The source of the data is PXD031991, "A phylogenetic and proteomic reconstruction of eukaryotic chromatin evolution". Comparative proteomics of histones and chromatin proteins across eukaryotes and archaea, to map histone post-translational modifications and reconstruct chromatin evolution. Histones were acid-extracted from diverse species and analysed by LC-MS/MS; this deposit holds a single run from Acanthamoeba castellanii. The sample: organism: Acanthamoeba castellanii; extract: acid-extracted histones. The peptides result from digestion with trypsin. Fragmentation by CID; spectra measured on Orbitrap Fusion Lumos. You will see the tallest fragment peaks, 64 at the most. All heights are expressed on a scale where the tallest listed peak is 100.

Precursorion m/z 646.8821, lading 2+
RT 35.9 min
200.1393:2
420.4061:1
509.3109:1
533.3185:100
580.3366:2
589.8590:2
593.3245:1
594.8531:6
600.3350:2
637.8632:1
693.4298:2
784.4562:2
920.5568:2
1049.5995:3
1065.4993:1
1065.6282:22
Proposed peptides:
#1 NLPK[Propionyl]K[Propionyl]VQEPK 85%
#2 other 15%
Modifications: propionylation on K4 and propionylation on K5
Formula: C59H101N15O17
Monoisotopic mass: 1291.7500 Da
Explained intensity: 92%
Bond coverage: 6 of 9
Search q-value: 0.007
Protein match: 50S ribosomal protein L3 (rpl3p, A0A060HGI5)
Location: 316-325
Precursor neutral mass: 1291.750 Da
Fragment ions:
200.1393:2 a2+
420.4061:1 unassigned
509.3109:1 b4+
533.3185:100 y8++
580.3366:2 unassigned
589.8590:2 y9++
593.3245:1 unassigned
594.8531:6 unassigned
600.3350:2 y5+
637.8632:1 unassigned
693.4298:2 b5+
784.4562:2 y6+
920.5568:2 b7+
1049.5995:3 b8+
1065.4993:1 unassigned
1065.6282:22 y8+